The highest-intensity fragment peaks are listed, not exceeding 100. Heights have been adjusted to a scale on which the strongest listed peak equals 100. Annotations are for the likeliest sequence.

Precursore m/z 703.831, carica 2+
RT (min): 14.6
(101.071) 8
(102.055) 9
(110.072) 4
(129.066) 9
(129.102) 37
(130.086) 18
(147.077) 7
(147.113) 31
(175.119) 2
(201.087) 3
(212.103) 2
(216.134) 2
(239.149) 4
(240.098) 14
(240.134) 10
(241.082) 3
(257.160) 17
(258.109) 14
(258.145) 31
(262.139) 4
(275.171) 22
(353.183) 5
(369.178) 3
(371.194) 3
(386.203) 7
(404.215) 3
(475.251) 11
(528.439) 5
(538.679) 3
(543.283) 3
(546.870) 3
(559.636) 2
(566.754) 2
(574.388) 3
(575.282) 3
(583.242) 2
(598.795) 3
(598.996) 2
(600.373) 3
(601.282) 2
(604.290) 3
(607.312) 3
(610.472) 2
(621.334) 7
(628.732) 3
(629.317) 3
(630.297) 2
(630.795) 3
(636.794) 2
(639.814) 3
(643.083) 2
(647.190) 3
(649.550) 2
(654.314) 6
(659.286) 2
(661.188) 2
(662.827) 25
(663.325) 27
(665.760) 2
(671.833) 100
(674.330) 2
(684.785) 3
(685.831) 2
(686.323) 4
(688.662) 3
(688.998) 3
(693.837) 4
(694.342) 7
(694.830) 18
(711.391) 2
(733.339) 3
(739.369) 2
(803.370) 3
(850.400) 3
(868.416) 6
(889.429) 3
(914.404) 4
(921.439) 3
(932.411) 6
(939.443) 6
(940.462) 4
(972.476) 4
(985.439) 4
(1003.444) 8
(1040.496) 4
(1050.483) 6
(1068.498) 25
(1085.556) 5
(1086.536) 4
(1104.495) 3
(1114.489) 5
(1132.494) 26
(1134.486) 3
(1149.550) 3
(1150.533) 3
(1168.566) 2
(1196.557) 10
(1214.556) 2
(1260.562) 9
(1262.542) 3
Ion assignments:
147.113	y1 +K
275.171	y2 +Q
404.215	y3 +E
475.251	y4 +A
604.290	y5 +E
733.339	y6 +E
889.429	y7 +R
1149.550	y9 +LM(+15.99)
575.282	y9++
258.109	b2 +EQ
371.194	b3 +L
674.330	b5 +M(+15.99)R
803.370	b6 +E
932.411	b7 +E
1003.444	b8 +A
1132.494	b9 +E
566.754	b9++
1260.562	b10 +Q
129.102	y1-H2O
130.086	y1-NH3
257.160	y2-H2O
258.145	y2-NH3
386.203	y3-H2O
972.476	y8-CH4SO
1085.556	y9-CH4SO
543.283	y9-CH4SO++
630.297	y10-H2O++
630.795	y10-NH3++
240.098	b2-H2O
241.082	b2-NH3
353.183	b3-H2O
739.369	b6-CH4SO
868.416	b7-CH4SO
914.404	b7-H2O
985.439	b8-H2O
1068.498	b9-CH4SO
1114.489	b9-H2O
1196.557	b10-CH4SO
102.055	a1
1104.495	a9
671.833	parent-CH4SO++
694.830	parent-H2O++
101.071	Q immonium
Putative peptide: EQLM(+15.99)REEAEQK
Confidence: 99%
Modifications: oxidation on M4; Molecular formula: C56H95N17O23S; Calculated mass: 1405.6507 Da; Explained intensity: 67%; Backbone bonds with an ion: 9 of 10; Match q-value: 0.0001; Protein match: Caprin-1 (Caprin1, Q60865); Location: 132-142; Taxon: Mus musculus; Neutral mass: 1405.647 Da; Stretches of unproven order: E1-Q2

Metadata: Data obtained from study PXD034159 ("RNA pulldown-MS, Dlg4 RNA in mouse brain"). Biological source: Mus musculus. Experimental condition: material: brain lysate; extract: RNA pulldown eluate (biotin elution). The proteins were cleaved with trypsin. Instrument | Q Exactive HF.